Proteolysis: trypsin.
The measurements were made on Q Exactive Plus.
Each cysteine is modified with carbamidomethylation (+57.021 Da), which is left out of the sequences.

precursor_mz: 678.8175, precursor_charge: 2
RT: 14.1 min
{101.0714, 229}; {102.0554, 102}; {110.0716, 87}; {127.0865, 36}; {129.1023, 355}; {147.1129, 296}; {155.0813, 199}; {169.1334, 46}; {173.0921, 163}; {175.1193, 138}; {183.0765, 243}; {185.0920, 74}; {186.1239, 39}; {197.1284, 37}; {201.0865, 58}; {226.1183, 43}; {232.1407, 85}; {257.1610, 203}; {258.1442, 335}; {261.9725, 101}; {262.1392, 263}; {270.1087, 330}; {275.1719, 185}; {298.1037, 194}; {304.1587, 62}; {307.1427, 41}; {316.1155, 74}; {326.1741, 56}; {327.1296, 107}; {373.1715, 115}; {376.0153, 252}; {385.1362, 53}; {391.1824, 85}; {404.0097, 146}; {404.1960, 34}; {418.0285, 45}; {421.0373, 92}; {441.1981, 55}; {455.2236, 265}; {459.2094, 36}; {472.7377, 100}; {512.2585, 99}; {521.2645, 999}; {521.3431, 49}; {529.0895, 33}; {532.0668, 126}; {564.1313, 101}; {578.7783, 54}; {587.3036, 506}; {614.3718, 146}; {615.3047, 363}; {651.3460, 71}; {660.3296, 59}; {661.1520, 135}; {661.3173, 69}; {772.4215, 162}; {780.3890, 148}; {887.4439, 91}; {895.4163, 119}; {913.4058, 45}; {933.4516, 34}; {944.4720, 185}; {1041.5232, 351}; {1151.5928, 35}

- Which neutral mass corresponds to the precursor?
  A neutral mass of 1355.620 Da follows from (m/z − 1.00728) × 2.

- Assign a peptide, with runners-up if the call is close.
  EADPGDGKPVEDK
Conf.: 0.99

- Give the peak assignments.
  a1 102.0554
PG-CO internal 127.0865
y1-H2O 129.1023
y1 147.1129
PG internal 155.0813
PV-CO internal 169.1334
a2 173.0921
b2-H2O 183.0765
GK internal 186.1239
PV internal 197.1284
b2 201.0865
y2 262.1392
DPG internal 270.1087
b3-H2O 298.1037
b3 316.1155
PVE internal 326.1741
PGDG internal 327.1296
y3-H2O 373.1715
DPGD internal 385.1362
y3 391.1824
PVED internal 441.1981
PGDGK internal 455.2236
y9^2 472.7377
y10-H2O^2 512.2585
y10^2 521.2645
y11^2 578.7783
y5 587.3036
y7 772.4215
y8 887.4439
y9 944.4720
y10 1041.5232

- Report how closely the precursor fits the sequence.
  theoretical_mz=678.8175; error=0.0 ppm.